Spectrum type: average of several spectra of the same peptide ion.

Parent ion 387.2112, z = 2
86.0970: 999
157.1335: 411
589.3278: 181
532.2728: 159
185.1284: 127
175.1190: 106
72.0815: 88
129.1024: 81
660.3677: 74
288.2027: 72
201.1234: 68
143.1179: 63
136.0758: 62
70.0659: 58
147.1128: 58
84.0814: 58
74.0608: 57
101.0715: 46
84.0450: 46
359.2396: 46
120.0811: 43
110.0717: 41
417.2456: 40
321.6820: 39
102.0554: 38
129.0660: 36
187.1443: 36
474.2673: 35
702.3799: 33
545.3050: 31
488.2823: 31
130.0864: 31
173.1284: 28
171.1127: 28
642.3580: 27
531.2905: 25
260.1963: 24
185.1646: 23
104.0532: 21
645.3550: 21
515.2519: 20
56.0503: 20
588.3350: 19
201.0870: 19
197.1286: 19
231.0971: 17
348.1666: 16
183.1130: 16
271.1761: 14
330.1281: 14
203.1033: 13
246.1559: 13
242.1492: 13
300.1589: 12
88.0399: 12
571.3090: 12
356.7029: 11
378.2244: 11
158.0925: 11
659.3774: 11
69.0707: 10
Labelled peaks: y_1+ at 175.12, y_2+ at 288.20, y_3+ at 417.25, y_4+ at 532.27, y_5+ at 645.36, y_6+ at 702.38, b_2+ at 129.07, b_3+ at 242.15, y_1-NH3+ at 158.09, y_2-NH3+ at 271.18, a_2+ at 101.07, int GL-CO at 143.12, int GL at 171.11, imm(E-H2O) at 84.05, imm(L/I) at 86.10, imm(E) at 102.06
ID: AGLN[+0.9840]EIR, probability 0.90 or ALDGELR, probability 0.10
The fragments do not clearly separate these candidates.
PTMs: deamidation on N4
Molecular formula: C32H56N10O12
Calculated mass: 772.4079 Da
Intensity explained: 45%
Backbone bonds with an ion: 6 of 6
Protein's organism: Escherichia coli
Residues the ladder does not order: none

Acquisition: Species: Escherichia coli. The fragments were produced by HCD.